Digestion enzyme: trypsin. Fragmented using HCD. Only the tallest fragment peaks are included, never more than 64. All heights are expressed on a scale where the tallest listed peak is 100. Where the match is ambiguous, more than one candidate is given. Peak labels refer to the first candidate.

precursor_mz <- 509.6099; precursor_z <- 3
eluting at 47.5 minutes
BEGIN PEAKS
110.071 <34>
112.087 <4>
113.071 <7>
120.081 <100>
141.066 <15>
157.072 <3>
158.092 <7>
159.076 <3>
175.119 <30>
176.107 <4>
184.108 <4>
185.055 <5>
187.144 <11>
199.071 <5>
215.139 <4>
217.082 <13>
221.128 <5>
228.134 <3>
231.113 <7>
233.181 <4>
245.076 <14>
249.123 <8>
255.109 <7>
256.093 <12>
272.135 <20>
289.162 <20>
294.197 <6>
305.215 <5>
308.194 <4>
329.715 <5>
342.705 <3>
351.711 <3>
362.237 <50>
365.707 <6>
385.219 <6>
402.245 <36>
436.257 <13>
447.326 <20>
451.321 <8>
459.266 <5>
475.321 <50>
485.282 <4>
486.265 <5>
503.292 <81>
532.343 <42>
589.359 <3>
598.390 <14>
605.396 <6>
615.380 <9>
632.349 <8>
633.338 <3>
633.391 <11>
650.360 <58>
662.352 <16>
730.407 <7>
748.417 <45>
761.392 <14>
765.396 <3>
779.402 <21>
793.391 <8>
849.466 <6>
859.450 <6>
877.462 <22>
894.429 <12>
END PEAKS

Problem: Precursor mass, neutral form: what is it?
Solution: Result 1525.808 Da; calc: (m/z − 1.00728) × 3.

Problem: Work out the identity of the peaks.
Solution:
y1+ +R 175.12
y2+ +N 289.16
y3+ +L 402.25
y4+ +T 503.29
y5+ +F 650.36
y6+ +E 779.40
y7+ +D 894.43
b1+ +(+304.21)-G 362.24
b2+ +I 475.32
b3+ +G 532.34
b4+ +T 633.39
b5+ +D 748.42
b6+ +E 877.46
y1-NH3+ 158.09
y2-NH3+ 272.14
y3-NH3+ 385.22
y4-H2O+ 485.28
y4-NH3+ 486.27
y5-H2O+ 632.35
y5-NH3+ 633.34
y6-H2O+ 761.39
b4-H2O+ 615.38
b5-H2O+ 730.41
b6-H2O+ 859.45
a2+ 447.33
a4+ 605.40
a6+ 849.47
int. GT-H2O 141.07
int. GT 159.08
int. TL-CO 187.14
int. TD-H2O 199.07
int. TL 215.14
int. TD 217.08
int. FT-CO 221.13
int. LN 228.13
int. FT-H2O 231.11
int. DE 245.08
int. FT 249.12
imm R-NH3 112.09
imm F 120.08
tag ion 305.22

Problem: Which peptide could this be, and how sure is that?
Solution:
- (+304.21)-GIGTDEFTLNR | secure, 99%

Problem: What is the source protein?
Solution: Annexin A3 (ANXA3, P12429), residues 264 to 274.

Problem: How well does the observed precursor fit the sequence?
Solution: The mass error is +1.2 ppm, as the calculated m/z is 509.6093.